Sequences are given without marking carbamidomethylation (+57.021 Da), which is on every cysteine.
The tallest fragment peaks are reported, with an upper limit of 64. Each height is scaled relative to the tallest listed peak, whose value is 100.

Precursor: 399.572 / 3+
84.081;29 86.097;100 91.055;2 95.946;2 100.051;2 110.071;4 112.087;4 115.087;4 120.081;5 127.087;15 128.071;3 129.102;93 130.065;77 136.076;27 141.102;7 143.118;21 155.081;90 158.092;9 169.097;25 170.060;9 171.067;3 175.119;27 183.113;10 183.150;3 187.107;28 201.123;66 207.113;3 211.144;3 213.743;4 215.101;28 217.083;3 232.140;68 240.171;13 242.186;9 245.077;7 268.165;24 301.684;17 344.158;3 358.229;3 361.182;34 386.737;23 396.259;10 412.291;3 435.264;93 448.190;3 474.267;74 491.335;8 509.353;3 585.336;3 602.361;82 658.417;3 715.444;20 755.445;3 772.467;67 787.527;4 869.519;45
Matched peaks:
175.12 → y1 +R
232.14 → y2 +G
361.18 → y3 +E
474.27 → y4 +I
602.36 → y5 +K
301.68 → y5++
715.44 → y6 +I
358.23 → y6++
772.47 → y7 +G
386.74 → y7++
869.52 → y8 +P
435.26 → y8++
215.10 → b2 +VD
158.09 → y1-NH3
344.16 → y3-NH3
585.34 → y5-NH3
755.45 → y7-NH3
187.11 → a2
127.09 → int PG-CO
155.08 → int PG
183.15 → int LP-CO
211.14 → int LP
242.19 → int IK
268.17 → int LPG
396.26 → int PGIK
412.29 → int GIKI
84.08 → immonium K-NH3
86.10 → immonium L/I
112.09 → immonium R-NH3
Suggested sequence: VDLPGIKIEGR
Conf.: 99%
Formula: C53H93N15O16
Calculated monoisotopic mass: 1195.6925 Da
Share of listed intensity explained: 69%
Cleavages seen: 9 of 10
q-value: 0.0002
Observed mass: 1195.694 Da
Order not fixed by the main ion series: V1-D2

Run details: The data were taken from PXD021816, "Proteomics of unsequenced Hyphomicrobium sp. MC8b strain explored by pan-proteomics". The origin of the sample is Hyphomicrobium sp. MC8b. Protein digestion was performed with trypsin. Acquisition instrument: Q Exactive HF.